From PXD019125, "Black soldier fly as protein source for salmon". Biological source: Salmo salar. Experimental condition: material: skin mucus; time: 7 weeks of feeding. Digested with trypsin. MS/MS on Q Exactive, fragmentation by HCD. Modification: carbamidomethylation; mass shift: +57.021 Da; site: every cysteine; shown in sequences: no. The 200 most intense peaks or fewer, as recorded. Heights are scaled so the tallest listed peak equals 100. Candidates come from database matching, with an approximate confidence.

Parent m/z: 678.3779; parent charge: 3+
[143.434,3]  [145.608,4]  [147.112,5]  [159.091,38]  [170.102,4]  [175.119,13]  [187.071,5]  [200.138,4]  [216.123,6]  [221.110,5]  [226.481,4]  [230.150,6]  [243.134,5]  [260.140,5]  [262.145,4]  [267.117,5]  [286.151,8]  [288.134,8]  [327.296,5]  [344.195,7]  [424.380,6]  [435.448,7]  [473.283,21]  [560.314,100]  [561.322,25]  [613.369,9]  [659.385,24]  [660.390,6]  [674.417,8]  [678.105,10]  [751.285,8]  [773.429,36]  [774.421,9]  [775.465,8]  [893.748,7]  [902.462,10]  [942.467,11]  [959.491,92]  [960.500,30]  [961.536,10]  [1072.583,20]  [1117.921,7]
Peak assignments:
159.091  immonium W
175.119  y1
187.071  int(GE)
200.138  b2
260.140  int(TW-CO)
286.151  y2-NH3
288.134  int(TW)
473.283  y4
560.314  y5
561.322  y5 M+1
659.385  y6
660.390  y6 M+1
674.417  b6
773.429  y7
775.465  b7
902.462  y8
942.467  y9-NH3
959.491  y9
960.500  y9 M+1
961.536  b8
1072.583  y10
ID: AKFTLITWIGENVSGLQR, 0.99
Modifications: none
Precursor error: +0.6 ppm
Share of listed intensity explained: 79%
Organism: Salmo salar
Order taken from the database: A1-K2, F3-I6, G15-Q17